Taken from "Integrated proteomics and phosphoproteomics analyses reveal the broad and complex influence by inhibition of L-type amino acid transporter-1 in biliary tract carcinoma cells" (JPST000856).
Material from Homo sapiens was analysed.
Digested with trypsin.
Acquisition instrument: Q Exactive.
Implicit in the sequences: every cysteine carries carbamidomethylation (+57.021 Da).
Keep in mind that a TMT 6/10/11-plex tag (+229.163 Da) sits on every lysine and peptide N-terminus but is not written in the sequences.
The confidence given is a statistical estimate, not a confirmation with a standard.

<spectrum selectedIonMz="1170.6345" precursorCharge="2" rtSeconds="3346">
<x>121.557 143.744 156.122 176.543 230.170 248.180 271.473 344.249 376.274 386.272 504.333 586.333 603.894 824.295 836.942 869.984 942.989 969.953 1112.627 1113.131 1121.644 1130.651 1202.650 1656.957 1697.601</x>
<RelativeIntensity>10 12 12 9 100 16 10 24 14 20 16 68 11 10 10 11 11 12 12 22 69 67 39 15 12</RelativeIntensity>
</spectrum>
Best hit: RMS[Phospho]PKPELTEEQK
Confidence: fairly confident, 90%
Modified residues: phosphorylation on S3; Monoisotopic mass: 2339.2529 Da; Mass error: +0.7 ppm; Matched intensity: 58%; Cleavages seen: 5 of 12; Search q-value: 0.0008; Taxon: Homo sapiens; Measured neutral mass: 2339.254 Da; Order not shown by the fragments: M2-S3, P4-K5, P6-E11
Peaks accounted for:
376.274	y1
504.333	y2
1202.650	y8
1656.957	y10
386.272	b1
586.333	b3-98
869.984	b11-98(2+)
1121.644	p-98(2+)
230.170	intact tag